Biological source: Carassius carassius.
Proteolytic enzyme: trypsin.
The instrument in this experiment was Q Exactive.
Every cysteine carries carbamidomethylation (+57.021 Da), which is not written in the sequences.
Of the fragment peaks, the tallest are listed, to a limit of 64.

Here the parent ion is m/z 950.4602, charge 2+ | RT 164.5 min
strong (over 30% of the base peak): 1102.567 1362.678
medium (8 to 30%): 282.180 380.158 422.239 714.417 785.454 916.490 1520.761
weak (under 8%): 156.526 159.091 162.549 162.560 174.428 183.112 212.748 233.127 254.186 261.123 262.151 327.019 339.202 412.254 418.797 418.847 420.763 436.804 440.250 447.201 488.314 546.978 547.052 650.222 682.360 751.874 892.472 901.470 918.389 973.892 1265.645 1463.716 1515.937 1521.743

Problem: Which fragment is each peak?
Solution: 159.091 is immonium W, 183.112 is b2-98, 233.127 is internal-PY-28, 261.123 is internal-PY, 262.151 is y2, 282.180 is b3-98, 339.202 is b4-98, 380.158 is b3, 440.250 is b5-98, 447.201 is internal-PYW, 488.314 is y4, 714.417 is y6, 751.874 is y13-18(2+), 785.454 is y7, 901.470 is p-98(2+), 916.490 is y8, 1102.567 is y9, 1265.645 is y10, 1362.678 is y11, 1463.716 is y12, 1520.761 is y13

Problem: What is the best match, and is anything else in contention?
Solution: S[Phospho]LVGTPYWMAPELISR (secure, 99%)